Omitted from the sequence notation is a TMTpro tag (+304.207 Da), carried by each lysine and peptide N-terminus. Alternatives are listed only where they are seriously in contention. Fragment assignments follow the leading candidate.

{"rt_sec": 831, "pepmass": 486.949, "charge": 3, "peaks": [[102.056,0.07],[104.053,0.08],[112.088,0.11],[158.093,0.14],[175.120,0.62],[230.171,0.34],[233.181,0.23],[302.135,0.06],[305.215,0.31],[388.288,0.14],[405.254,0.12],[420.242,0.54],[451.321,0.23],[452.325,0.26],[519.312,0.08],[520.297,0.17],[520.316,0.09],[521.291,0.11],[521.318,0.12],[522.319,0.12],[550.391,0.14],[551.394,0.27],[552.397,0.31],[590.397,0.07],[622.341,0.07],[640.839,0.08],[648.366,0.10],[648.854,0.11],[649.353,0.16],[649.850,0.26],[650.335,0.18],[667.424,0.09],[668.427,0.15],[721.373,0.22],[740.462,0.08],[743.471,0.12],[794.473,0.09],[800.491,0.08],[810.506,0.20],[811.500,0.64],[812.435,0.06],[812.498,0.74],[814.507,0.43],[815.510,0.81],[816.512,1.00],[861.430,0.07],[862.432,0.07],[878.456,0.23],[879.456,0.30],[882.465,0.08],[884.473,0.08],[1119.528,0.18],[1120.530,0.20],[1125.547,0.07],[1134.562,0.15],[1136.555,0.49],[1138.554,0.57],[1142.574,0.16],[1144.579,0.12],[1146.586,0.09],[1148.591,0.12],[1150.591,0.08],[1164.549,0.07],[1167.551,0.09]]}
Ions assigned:
ion	m/z
y1	175.120
y4(2+)	405.254
y6(2+)	520.297
b1	420.242
b2	521.291
b3	650.335
b4	721.373
y1-17	158.093
y2-17	590.397
a3	622.341
immonium E	102.056
immonium M	104.053
immonium R-17	112.088
cleaved tag	305.215
Proposed sequence: DTEAMKR (prob. 98%)
Mods: only the fixed ones | Calculated mass: 1457.8157 Da | Bond coverage: 5 of 6 | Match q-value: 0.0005 | From protein: Vinculin (Vcl, Q64727) | Protein's organism: Mus musculus | Order not fixed by the main ion series: M5-K6

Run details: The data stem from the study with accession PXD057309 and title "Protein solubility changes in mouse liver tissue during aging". Species: Mus musculus. Liver fractions run on short gels, in-gel trypsin digestion, TMT 18-plex labelling, pooled, basic pH reverse-phase offline fractionation, nano C18 acidic LC-MS/MS (90 min) in data-dependent HCD mode. The sample: run type: fraction series; material: liver; fraction: 31. Proteins were subjected to digestion with trypsin. Acquisition details: instrument Orbitrap Exploris 480, fragmentation HCD.